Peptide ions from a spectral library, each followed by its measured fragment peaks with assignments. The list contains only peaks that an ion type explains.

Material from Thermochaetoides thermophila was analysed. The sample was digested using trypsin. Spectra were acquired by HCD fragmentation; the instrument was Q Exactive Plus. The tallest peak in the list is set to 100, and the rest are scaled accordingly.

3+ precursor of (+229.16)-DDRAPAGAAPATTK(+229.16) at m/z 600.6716
141.102 13 AP-CO internal
169.097 15 AP internal
230.170 29 intact tag
308.665 14 b3^2+
344.184 7 b4^2+
345.196 12 b1
364.727 14 y5-H2O^2+
373.733 37 y5^2+
376.275 26 y1
409.252 8 y6^2+
448.227 9 b7-NH3^2+
456.739 7 b7^2+
460.224 12 b2
477.322 31 y2
492.257 35 b8^2+
527.776 67 b9^2+
576.303 17 b10^2+
578.370 57 y3
594.667 18 parent-H2O^3+
611.820 15 b11^2+
649.407 40 y4
662.345 6 b12^2+
670.335 17 b4-NH3
670.896 15 y12^2+
728.405 31 y13^2+
746.460 100 y5
817.497 11 y6
895.444 10 b7-NH3
945.556 6 y8
955.520 8 a8
966.484 11 b8-NH3
983.510 19 b8
1026.551 31 a9
1037.521 14 b9-NH3
1054.546 44 b9
1113.644 10 y10
Conf.: 99%

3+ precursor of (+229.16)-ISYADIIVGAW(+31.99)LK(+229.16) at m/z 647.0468
136.075 8 imm Y
159.091 64 imm W
230.170 17 intact tag
343.253 5 b1
347.134 7 GAW(+31.99) internal
376.275 71 y1
489.358 28 y2
593.348 6 b3
664.385 5 b4
690.401 8 y3-NH3
707.428 19 y3
778.471 12 y4
779.411 100 b5
835.488 57 y5
864.503 3 a6
892.496 77 b6
934.557 24 y6
1005.580 30 b7
1104.649 6 b8
Conf.: 90%

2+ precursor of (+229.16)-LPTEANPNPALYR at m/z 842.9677
136.075 3 imm Y
169.097 3 PA internal
175.118 14 y1
212.102 5 NP internal
230.169 77 intact tag
315.258 42 a1
338.181 3 y2
343.253 67 b1
602.329 4 y5-NH3
619.354 6 y5
670.398 7 b4
741.432 6 b5
813.427 4 y7-NH3
830.448 19 y7
833.961 4 parent-H2O^2+
834.457 6 parent-H2O^2+ M+1
855.475 19 b6
944.490 8 y8
1015.530 13 y9
1066.570 7 b8
1144.563 7 y10
1245.620 6 y11
1324.661 4 y12-H2O
1325.657 4 y12-H2O M+1
1342.671 100 y12
Conf.: 90%

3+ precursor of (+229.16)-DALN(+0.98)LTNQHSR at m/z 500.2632
110.071 10 imm H
175.119 8 y1
200.108 3 y3^2+
201.123 6 LN(+0.98)-CO internal
216.097 2 TN internal
229.118 3 LN(+0.98) internal
230.169 8 intact tag
255.132 2 y4-H2O^2+
255.623 3 y4-NH3^2+
262.150 12 y2
321.158 3 y5^2+
345.196 8 b1
363.168 4 y6-NH3^2+
371.682 9 y6^2+
382.182 3 y3-NH3
388.238 5 a2
399.208 18 y3
416.233 34 b2
428.224 2 y7^2+
494.257 2 parent-H2O^3+
494.588 3 parent-NH3^3+
510.240 7 y4-NH3
527.267 15 y4
529.317 31 b3
624.283 7 y5-NH3
641.310 30 y5
644.344 100 b4
724.343 3 y6-H2O
725.331 10 y6-NH3
729.434 3 a5
742.358 40 y6
757.428 25 b5
840.470 3 b6-H2O
855.442 3 y7
858.476 4 b6
953.444 2 y8-NH3
970.467 5 y8
Conf.: 99%